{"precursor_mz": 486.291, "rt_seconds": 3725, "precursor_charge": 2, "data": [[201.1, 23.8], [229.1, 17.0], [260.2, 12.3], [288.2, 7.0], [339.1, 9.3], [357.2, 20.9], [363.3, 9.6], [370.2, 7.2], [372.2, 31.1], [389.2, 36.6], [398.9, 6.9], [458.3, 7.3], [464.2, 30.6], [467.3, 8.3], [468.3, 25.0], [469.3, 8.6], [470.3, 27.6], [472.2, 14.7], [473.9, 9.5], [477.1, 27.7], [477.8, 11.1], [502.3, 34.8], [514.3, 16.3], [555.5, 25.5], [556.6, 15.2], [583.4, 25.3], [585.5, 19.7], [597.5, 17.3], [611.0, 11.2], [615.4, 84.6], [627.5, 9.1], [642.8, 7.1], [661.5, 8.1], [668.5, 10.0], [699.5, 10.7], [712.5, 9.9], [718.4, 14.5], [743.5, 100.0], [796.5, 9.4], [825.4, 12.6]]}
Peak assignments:
743.5,y(6)
615.4,y(5)
389.2,y(3)
502.3,y(4)
372.2,y(6)++ or y(3)-NH3
470.3,b(4)
583.4,b(5)
201.1,a(2)
357.2,b(3)
229.1,b(2)
825.4,b(7)
260.2,y(2)
712.5,b(6)
339.1,b(3)-H2O
Best candidate: DIQLLELK 99%
Modifications: none; Elemental formula: C44H78N10O14; Intensity explained: 56%; Bonds covered: 6 of 7; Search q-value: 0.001; From protein: IS66 family transposase (DWZ31_09960, A0A3R6P4R7); Precursor neutral mass: 970.567 Da; Residues whose order the peaks leave open: D1-I2

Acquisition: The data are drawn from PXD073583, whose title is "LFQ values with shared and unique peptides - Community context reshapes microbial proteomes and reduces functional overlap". Conditions of this sample: medium: YCFA medium. Protease: trypsin. The technique used to fragment the peptides was CID. MS2 resolution: low (0.5 m/z tolerance).